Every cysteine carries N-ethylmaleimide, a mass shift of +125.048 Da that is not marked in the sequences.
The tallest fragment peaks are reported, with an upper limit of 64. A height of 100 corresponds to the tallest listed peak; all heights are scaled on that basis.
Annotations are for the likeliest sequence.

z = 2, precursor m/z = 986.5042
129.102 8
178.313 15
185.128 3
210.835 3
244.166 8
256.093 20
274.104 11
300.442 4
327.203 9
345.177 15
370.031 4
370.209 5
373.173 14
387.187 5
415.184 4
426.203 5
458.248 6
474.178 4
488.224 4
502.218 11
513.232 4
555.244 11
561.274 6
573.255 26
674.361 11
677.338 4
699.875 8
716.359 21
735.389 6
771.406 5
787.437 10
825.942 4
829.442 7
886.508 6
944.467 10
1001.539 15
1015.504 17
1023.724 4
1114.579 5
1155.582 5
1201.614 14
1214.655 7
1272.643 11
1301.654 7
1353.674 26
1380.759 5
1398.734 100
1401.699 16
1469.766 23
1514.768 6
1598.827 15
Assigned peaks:
716.359: y8
829.442: y9
944.467: y10
1015.504: y11
1114.579: y12
1201.614: y13
1272.643: y14
1401.699: y15
1514.768: y16
327.203: b3
458.248: b4
771.406: b7
129.102: y1-H2O
373.173: int(SVAD)
387.187: int(EASV)
Match: IVNMIEASVADLPGGVDGSK
P(correct): 0.99
Other possibilities: nothing close
Mods: none
Formula: C84H142N22O30S
Calculated mass: 1970.9983 Da
Precursor mass error: -2.3 ppm
Bond coverage: 10 of 19
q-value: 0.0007
Order not fixed by the main ion series: I1-N3, P13-K20

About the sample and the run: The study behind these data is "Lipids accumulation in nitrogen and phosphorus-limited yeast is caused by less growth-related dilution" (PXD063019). Species in the dataset: Yarrowia lipolytica and Rhodotorula toruloides. Digestion enzyme: trypsin. Precursors were fragmented using HCD.